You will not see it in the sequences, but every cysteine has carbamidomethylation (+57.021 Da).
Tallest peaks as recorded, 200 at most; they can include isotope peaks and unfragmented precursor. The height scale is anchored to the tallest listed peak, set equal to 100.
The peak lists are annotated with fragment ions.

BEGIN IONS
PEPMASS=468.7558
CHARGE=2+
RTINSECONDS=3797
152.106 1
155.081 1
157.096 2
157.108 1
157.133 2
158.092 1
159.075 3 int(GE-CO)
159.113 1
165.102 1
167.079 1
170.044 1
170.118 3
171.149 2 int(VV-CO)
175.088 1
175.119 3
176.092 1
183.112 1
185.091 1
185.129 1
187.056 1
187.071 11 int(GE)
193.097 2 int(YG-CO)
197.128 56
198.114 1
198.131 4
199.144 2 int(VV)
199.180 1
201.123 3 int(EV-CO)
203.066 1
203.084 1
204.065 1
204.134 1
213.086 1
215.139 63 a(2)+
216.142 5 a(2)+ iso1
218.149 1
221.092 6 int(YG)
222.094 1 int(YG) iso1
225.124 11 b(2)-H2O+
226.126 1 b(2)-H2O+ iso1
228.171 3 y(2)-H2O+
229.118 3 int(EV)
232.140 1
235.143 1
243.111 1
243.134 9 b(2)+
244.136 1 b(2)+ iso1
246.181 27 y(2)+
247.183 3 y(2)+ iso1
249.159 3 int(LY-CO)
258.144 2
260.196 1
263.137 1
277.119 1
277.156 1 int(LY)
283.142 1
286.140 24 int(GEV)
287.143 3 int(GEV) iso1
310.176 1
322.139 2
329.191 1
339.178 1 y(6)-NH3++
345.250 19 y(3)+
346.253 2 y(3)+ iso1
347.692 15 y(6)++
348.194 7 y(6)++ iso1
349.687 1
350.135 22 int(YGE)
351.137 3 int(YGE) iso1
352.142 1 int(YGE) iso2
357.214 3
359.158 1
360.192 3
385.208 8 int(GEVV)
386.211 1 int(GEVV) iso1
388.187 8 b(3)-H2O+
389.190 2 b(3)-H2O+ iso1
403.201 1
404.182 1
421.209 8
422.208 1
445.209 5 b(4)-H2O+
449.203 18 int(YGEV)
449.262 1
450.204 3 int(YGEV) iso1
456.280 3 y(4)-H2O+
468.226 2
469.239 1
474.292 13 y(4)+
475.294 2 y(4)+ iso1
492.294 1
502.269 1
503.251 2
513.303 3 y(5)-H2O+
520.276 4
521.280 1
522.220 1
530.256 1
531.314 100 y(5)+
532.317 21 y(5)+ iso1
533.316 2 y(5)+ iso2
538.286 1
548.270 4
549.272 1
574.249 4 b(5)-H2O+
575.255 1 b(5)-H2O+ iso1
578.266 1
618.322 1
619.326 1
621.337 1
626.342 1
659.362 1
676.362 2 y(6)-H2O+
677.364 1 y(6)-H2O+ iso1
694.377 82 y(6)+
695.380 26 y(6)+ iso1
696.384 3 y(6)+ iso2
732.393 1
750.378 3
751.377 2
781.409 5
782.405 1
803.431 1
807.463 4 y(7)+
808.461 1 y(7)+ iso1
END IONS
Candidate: ELYGEVVK (almost certain, 99%)
Mods: none | Elemental formula: C43H69N9O14 | Theoretical neutral mass: 935.4964 Da | Error: +0.7 ppm | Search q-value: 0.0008 | Organism: Aquifex aeolicus | Observed mass: 935.497 Da | Residues whose order the peaks leave open: V7-K8

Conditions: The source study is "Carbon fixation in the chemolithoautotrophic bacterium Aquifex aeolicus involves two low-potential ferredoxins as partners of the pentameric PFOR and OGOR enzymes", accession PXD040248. Taxonomy: Aquifex aeolicus. Recorded for this sample: strain: VF5; material: cells; medium: SME mineral medium with thiosulfate under H2/CO2; time: late exponential phase; extract: total protein extract (5% SDS), S-Trap digestion. enzyme=trypsin. Peptides were fragmented with HCD and the spectra were recorded on Q Exactive.